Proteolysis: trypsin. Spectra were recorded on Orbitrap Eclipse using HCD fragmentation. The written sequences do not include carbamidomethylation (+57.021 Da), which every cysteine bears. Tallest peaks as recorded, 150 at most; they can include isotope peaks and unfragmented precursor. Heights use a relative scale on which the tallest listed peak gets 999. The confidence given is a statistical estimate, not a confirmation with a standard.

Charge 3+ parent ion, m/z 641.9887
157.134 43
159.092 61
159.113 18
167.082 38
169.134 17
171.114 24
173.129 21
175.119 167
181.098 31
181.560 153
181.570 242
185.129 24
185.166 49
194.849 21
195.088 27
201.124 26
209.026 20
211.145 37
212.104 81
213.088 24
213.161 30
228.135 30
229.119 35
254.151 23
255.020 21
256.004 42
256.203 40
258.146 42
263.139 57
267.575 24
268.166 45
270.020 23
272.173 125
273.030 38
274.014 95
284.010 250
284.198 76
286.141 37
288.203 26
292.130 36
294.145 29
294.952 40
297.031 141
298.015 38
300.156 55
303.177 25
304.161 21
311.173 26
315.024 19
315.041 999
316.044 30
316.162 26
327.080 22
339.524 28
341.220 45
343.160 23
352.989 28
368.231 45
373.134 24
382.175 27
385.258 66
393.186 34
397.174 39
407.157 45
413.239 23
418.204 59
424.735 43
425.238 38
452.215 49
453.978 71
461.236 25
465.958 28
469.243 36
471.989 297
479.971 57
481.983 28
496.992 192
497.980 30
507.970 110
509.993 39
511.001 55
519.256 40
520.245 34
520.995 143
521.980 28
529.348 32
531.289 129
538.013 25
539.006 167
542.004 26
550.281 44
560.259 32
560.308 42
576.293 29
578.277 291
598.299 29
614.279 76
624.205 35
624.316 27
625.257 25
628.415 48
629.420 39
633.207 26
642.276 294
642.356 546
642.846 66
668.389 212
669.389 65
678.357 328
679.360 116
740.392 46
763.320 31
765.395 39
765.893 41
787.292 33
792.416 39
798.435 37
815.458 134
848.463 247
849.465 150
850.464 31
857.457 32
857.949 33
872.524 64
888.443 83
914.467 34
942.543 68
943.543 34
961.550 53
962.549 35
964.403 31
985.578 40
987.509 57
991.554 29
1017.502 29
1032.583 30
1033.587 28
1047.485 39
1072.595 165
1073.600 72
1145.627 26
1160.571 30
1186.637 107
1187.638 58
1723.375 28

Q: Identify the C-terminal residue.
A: R = arginine.

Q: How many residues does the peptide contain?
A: Length: 15 residues.

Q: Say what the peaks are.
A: y_1 (175.119) | b_2 (292.130) | y_2 (304.161) | b_3 (407.157) | y_3 (418.204) | y_6(2+) (424.735) | y_6(2+) M+1 (425.238) | b_4 (520.245) | y_4 (531.289) | y_5 (678.357) | y_5 M+1 (679.360) | b_6 (763.320) | y_6 (848.463) | y_6 M+1 (849.465) | y_6 M+2 (850.464) | y_7 (961.550) | y_7 M+1 (962.549) | y_8 (1032.583) | y_8 M+1 (1033.587)

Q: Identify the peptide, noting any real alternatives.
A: YQDLNEEAIK[+42.0106]FLNER - 0.99

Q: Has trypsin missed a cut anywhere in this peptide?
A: Missed sites: 0.

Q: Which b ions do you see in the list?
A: b2, b3, b4 and b6.

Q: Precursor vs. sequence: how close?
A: theoretical_mz=641.9864; error=+3.6 ppm.